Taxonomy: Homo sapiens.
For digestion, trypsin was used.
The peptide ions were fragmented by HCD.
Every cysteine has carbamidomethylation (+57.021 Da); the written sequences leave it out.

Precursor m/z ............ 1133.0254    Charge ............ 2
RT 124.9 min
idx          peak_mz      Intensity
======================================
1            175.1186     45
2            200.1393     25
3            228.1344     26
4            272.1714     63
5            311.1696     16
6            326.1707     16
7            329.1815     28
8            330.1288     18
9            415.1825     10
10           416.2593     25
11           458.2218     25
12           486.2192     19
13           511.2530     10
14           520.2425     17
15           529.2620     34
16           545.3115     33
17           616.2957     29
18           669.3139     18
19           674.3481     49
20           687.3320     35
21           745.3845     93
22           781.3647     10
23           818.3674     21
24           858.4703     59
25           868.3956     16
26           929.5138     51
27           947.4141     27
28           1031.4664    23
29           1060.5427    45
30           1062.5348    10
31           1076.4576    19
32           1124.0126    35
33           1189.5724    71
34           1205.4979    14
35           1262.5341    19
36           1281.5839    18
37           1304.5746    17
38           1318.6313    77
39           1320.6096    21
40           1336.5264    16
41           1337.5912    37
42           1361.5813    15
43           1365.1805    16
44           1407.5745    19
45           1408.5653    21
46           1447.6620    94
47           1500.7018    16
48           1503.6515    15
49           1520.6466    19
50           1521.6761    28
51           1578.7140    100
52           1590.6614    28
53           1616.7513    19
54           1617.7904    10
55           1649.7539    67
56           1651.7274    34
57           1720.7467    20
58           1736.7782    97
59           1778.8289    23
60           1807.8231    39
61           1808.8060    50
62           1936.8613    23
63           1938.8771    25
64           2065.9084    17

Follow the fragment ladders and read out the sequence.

Precursor (2+) at m/z 1133.0254: neutral mass 2264.036 Da.

Beginning at water plus a proton (19.018), read the y ions from the C-terminus:
y1 175.1186: +156.1008 = R
y3 416.2593: +241.1407 = a gap, perhaps L/I + Q
y4 545.3115: +129.0522 = E
y5 674.3481: +129.0366 = E
y6 745.3845: +71.0364 = A
y7 858.4703: +113.0858 = L/I
y8 929.5138: +71.0435 = A
y9 1060.5427: +131.0289 = M
y11 1318.6313: +258.0886 = tentatively E + E
y12 1447.6620: +129.0307 = E
y13 1578.7140: +131.0520 = M
y14 1649.7539: +71.0399 = A
y15 1736.7782: +87.0243 = S
y16 1807.8231: +71.0449 = A
y17 1936.8613: +129.0382 = E
y18 2065.9084: +129.0471 = E
Final y -> MH+: 199.14 = a gap, perhaps A + K

b ladder (N-terminus first), start = proton (1.007):
b2 200.1393: +199.1320 = a gap, perhaps A + K
b3 329.1815: +129.0422 = E
b4 458.2218: +129.0403 = E
b5 529.2620: +71.0402 = A
b6 616.2957: +87.0337 = S
b7 687.3320: +71.0363 = A
b8 818.3674: +131.0354 = M
b9 947.4141: +129.0467 = E
b10 1076.4576: +129.0435 = E
b11 1205.4979: +129.0403 = E
b12 1336.5264: +131.0285 = M
b13 1407.5745: +71.0481 = A
b14 1520.6466: +113.0721 = L/I

Together the steps give [gap 199.1320]EEASAMEEEMALAEE[gap 241.1407]R, with each open stretch written as its mass. L is written for L/I.

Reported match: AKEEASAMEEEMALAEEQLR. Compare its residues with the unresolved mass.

AK accounts for the 199.1320 gap (calc. 199.132).
QL accounts for the 241.1407 gap (calc. 241.143).
The whole peptide comes to 2264.030 Da, against 2264.036 measured.

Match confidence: 99%
Fragment matches: 175.12 = y1; 200.14 = b2; 311.17 = b3-H2O; 329.18 = b3; 330.13 = internal-EEA; 416.26 = y3; 458.22 = b4; 511.25 = b5-H2O; 529.26 = b5; 545.31 = y4; 616.30 = b6; 669.31 = b7-H2O; 674.35 = y5; 687.33 = b7; 745.38 = y6; 818.37 = b8; 858.47 = y7; 929.51 = y8; 947.41 = b9; 1060.54 = y9; 1076.46 = b10; 1124.01 = precursor-H2O^2; 1205.50 = b11; 1318.63 = y11; 1336.53 = b12; 1407.57 = b13; 1447.66 = y12; 1503.65 = b14-NH3; 1520.65 = b14; 1578.71 = y13; 1649.75 = y14; 1720.75 = b16; 1736.78 = y15; 1807.82 = y16; 1936.86 = y17; 2065.91 = y18